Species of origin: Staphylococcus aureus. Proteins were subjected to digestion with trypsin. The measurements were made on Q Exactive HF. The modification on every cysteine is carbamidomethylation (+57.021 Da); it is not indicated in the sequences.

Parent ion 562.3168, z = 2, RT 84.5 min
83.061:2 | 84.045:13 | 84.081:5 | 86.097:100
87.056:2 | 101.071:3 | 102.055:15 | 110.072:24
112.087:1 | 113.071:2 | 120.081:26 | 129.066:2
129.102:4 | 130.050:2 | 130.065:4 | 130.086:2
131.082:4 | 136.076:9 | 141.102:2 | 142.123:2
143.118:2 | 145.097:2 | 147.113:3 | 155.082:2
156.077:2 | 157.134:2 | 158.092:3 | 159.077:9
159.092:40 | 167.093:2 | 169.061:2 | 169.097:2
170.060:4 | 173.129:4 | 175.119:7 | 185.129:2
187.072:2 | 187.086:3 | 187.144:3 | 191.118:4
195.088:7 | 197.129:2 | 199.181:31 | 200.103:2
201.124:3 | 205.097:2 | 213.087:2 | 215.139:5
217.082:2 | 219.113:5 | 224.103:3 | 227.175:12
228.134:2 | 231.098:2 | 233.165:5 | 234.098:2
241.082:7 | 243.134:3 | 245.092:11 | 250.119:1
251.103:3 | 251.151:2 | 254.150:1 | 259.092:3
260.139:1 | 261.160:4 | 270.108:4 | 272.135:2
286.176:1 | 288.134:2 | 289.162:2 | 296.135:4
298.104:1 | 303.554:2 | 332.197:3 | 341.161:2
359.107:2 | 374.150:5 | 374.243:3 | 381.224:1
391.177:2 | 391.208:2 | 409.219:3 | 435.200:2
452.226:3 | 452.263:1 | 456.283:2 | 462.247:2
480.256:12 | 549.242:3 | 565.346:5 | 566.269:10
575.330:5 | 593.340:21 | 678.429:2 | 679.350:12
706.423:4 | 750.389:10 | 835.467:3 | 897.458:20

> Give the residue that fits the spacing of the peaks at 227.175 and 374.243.
Spacing 147.068 -> phenylalanine (F), residue mass 147.068.

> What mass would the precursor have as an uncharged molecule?
Taking the proton mass 1.00728 off the m/z and then multiplying by 2 gives 1122.619 Da.

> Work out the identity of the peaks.
175.119: y1 +R, 289.162: y3 +GG, 452.226: y4 +Y, 566.269: y5 +N, 679.350: y6 +I, 750.389: y7 +A, 897.458: y8 +F, 227.175: b2 +LI, 374.243: b3 +F, 835.467: b7, 158.092: y1-NH3, 272.135: y3-NH3, 435.200: y4-NH3, 549.242: y5-NH3, 199.181: a2, 157.134: int(AI-CO), 185.129: int(AI), 191.118: int(FA-CO), 219.113: int(FA), 228.134: int(IN), 233.165: int(IF-CO), 261.160: int(IF), 332.197: int(IFA), 86.097: imm L/I, 87.056: imm N, 112.087: imm R-NH3, 120.081: imm F, 136.076: imm Y

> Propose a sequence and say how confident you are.
LIFAINYGGR (0.99)

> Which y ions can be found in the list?
y1, y3, y4, y5, y6, y7 and y8.